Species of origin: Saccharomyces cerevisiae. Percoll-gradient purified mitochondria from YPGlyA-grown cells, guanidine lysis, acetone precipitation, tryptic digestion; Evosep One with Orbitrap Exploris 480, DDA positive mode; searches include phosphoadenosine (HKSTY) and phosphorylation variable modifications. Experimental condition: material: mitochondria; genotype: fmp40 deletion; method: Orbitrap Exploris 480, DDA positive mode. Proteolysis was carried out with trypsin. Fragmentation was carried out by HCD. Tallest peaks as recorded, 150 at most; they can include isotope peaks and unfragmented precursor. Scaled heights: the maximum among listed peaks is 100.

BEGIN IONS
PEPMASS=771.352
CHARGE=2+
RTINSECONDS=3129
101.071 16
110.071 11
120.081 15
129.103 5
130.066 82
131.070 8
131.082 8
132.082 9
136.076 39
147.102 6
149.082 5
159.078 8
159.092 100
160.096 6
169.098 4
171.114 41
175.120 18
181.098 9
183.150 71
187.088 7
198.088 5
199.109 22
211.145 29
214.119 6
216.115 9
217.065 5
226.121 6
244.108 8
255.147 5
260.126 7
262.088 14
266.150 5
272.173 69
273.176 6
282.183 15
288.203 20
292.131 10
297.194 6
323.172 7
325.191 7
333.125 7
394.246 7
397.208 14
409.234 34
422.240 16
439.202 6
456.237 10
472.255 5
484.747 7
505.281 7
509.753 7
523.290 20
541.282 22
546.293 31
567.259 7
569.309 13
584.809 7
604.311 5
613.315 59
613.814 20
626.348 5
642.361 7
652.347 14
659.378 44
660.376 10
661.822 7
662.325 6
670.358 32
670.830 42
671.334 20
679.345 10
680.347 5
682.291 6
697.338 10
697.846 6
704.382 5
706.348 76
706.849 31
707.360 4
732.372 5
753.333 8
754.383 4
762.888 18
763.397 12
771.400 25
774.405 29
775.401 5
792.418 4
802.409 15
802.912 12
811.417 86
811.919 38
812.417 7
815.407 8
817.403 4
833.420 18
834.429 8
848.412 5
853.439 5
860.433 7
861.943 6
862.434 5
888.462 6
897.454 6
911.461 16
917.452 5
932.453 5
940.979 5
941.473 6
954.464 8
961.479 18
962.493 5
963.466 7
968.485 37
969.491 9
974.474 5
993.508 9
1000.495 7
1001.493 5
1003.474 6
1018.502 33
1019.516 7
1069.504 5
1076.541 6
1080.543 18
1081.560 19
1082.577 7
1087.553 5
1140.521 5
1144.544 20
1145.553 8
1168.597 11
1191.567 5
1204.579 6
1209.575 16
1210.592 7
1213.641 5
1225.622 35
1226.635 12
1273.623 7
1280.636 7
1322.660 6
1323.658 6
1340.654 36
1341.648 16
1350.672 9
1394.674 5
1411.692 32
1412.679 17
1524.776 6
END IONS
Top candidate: M(ox)NAESSNIFEDIR - probable, 90%
Formula: C63H100N18O25S
Calculated monoisotopic mass: 1540.6828 Da
Explained intensity: 7%
Bond coverage: 9 of 12
Order not fixed by the main ion series: S6-N7, F9-D11
Peak assignments: immonium F 120.081; y1 175.120; b2-CH4SO 198.088; b2 262.088; y2 288.203; b3 333.125; y5 679.345; y5 isotope 680.347; y6 792.418; y7-H2O 888.462; y8 993.508; y9 1080.543; y10-H2O 1191.567; y10 1209.575; y11 1280.636; y12 1394.674